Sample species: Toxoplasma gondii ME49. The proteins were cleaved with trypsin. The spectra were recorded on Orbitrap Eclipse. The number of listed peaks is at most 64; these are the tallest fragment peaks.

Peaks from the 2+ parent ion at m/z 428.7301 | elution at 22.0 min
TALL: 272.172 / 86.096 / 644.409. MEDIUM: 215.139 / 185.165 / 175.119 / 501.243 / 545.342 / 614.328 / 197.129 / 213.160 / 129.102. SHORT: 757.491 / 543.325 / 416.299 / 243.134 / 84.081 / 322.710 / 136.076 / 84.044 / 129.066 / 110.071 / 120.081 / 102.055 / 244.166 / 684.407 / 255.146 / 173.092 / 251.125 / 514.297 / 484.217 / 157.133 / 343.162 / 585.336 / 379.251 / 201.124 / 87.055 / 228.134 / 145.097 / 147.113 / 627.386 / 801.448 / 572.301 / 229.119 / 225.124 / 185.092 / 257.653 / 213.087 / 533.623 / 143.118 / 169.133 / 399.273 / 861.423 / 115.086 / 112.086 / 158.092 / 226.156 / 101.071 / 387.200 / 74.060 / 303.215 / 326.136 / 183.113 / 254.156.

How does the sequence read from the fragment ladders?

Precursor at m/z 428.7301 and 2+, hence neutral mass 855.446 Da.

The y-ion series, read from the C-terminus, with a start of 19.018 (water plus a proton):
y1 175.119: +156.101 = R
y2 272.172: +97.053 = P
y3 387.200: +115.028 = D
y4 501.243: +114.043 = N
y5 614.328: +113.085 = L/I
Taking the last y ion from MH+ leaves 242.12 = a gap, perhaps E + L/I, or K + N

Together the steps give <242.12>LNDPR, with each open stretch written as its mass. L is written for L/I.

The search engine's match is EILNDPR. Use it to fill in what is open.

The gap of 242.12 is EI, calculated 242.127.
Peptide mass: 855.445 Da (calculated).

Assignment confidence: 99%
Matched peaks: 175.119 [y1+ +R]; 272.172 [y2+ +P]; 387.200 [y3+ +D]; 501.243 [y4+ +N]; 251.125 [y4++]; 614.328 [y5+ +L]; 243.134 [b2+ +EI]; 158.092 [y1-NH3+]; 255.146 [y2-NH3+]; 484.217 [y4-NH3+]; 225.124 [b2-H2O+]; 102.055 [a1+]; 215.139 [a2+]; 185.092 [internal DP-CO]; 213.087 [internal DP]; 228.134 [internal LN]; 343.162 [internal LND]; 84.044 [imm E-H2O]; 86.096 [imm L/I]; 87.055 [imm N]; 112.086 [imm R-NH3]